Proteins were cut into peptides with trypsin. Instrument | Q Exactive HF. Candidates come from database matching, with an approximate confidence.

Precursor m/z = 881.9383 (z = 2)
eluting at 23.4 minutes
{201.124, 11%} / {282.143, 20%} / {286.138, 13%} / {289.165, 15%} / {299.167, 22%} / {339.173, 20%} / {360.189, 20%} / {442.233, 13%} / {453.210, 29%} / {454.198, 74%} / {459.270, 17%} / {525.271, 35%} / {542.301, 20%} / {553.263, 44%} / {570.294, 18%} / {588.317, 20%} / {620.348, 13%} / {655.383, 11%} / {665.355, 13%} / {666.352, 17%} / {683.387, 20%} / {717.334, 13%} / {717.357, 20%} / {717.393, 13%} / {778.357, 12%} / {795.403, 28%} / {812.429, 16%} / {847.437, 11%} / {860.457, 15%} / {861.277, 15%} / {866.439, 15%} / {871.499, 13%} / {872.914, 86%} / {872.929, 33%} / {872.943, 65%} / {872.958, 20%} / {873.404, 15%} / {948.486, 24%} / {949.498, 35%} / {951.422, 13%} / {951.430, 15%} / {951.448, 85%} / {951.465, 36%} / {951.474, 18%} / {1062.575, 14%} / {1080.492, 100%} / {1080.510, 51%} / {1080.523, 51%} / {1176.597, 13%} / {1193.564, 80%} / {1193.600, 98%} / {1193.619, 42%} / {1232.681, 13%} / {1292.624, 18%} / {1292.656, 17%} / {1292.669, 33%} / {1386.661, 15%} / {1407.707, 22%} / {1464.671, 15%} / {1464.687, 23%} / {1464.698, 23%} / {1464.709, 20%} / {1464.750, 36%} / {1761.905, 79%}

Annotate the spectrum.
289.165 [y(2) +NR] | 459.270 [y(4) +VA] | 588.317 [y(5) +E] | 717.357 [y(6) +E] | 951.448 [y(8) +AY] | 1080.492 [y(9) +E] | 1193.564 [y(10) +I] | 1292.656 [y(11) +V] | 1407.707 [y(12) +D] | 1464.698 [y(13) +G] | 299.167 [b(3) +QGL] | 570.294 [b(6) +GDV] | 683.387 [b(7) +I] | 812.429 [b(8) +E] | 442.233 [y(4)-NH3] | 282.143 [b(3)-NH3] | 339.173 [b(4)-NH3] | 453.210 [b(5)-H2O] | 454.198 [b(5)-NH3] | 553.263 [b(6)-NH3] | 665.355 [b(7)-H2O] | 666.352 [b(7)-NH3] | 795.403 [b(8)-NH3] | 866.439 [b(9)-NH3] | 1386.661 [b(13)-NH3] | 655.383 [a(7)] | 872.929 [precursor-H2O++] | 873.404 [precursor-NH3++]

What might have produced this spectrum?
QGLGDVIEAYEEVANR, probability 99%

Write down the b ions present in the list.
b3, b6, b7 and b8.

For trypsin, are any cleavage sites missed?
None.

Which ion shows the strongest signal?
The peak at m/z 1080.492 comes from y(9), that is, the last 9 residues (EAYEEVANR), charge 1+.